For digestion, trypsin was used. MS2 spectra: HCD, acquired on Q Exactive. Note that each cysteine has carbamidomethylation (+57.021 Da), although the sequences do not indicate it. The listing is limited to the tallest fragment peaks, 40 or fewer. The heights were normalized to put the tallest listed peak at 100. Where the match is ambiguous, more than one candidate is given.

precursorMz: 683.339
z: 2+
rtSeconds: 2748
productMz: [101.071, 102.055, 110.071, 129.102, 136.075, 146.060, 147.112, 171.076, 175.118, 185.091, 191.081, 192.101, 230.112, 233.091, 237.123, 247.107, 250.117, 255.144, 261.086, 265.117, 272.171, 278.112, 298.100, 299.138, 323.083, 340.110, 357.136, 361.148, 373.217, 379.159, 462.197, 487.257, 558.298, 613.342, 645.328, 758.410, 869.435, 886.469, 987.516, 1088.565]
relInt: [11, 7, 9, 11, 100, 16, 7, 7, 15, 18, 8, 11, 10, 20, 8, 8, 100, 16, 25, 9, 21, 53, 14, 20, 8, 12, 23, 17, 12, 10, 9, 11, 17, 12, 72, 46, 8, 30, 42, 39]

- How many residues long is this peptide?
  Length: 12 residues.

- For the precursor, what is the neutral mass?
  1364.663 Da, calculated as (m/z − 1.00728) × 2.

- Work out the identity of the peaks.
  136.08 is imm(Y) | 250.12 is a2 | 645.33 is y6 | 278.11 is b2 | 758.41 is y7 | 987.52 is y9 | 1088.57 is y10 | 886.47 is y8 | 261.09 is b2-NH3 | 272.17 is y2 | 361.15 is b3-H2O | 558.30 is y5 | 255.14 is y2-NH3 | 175.12 is y1 | 373.22 is y3 | 487.26 is y4 | 101.07 is imm(Q) | 379.16 is b3 | 230.11 is int TQ | 462.20 is b4-H2O | 265.12 is int YT | 237.12 is int YT-CO | 247.11 is int YT-H2O | 869.44 is y8-NH3

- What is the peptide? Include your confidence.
  NYTTQLSANTPR - very high, 99%

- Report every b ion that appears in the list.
  b2 and b3.

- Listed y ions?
  y1, y2, y3, y4, y5, y6, y7, y8, y9 and y10.

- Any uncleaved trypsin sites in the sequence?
  No site was missed.